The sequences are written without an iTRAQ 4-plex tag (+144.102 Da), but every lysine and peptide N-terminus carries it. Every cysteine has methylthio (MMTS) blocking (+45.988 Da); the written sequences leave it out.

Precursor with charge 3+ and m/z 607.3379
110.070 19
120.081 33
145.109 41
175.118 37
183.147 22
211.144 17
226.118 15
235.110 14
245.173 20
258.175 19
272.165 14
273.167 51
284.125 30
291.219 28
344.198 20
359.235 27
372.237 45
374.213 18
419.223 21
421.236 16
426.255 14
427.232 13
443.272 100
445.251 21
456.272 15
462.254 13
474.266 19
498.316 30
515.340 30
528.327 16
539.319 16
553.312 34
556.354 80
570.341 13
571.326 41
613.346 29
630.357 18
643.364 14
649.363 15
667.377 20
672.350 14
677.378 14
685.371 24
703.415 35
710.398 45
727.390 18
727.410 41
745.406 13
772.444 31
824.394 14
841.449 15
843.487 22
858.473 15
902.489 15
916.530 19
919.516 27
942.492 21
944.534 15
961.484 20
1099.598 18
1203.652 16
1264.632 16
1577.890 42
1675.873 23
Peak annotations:
y1 +R	175.12
y4 +AIR	515.34
y4^2	258.18
y5 +D	630.36
y6 +P	727.41
y7 +M	858.47
y11	1264.63
b1 +Q	273.17
b2 +V	372.24
b3 +A	443.27
b4 +L	556.35
b5 +F	703.42
y4-17	498.32
y5-17	613.35
y6-17	710.40
y7-17	841.45
y8-17	942.49
b3-17	426.26
b6-18	772.44
b7-18	843.49
b8-18	944.53
a1	245.17
internal PDA	284.13
internal PDAIR	553.31
F immonium	120.08
whole tag	145.11
Leading candidate: QVALFSATMPDAIRR 0.99
Mods: only the fixed ones
Calculated monoisotopic mass: 1818.9896 Da
Precursor mass error: +1.2 ppm
Cleavages seen: 10 of 14
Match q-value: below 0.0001
Source protein: ATP-dependent RNA helicase DeaD (deaD, A0A2W1K6B6)
Position in protein: 183-197

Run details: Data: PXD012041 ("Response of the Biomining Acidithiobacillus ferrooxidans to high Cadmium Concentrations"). The sample material stems from Acidithiobacillus ferrooxidans ATCC 53993. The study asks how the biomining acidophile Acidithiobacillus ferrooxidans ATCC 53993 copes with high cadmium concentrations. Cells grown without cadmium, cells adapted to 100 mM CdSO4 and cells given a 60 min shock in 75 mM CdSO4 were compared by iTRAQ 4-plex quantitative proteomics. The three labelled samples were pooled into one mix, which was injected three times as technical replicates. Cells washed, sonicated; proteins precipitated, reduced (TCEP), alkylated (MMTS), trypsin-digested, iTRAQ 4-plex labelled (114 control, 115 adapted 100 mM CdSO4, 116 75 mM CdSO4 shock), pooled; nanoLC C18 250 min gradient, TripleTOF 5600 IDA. The sample: strain: ATCC 53993; material: cells; itraq mix: control (114), adapted to 100 mM CdSO4 (115), 60 min shock in 75 mM CdSO4 (116). Enzyme used for proteolysis: trypsin. Recorded on TripleTOF 5600.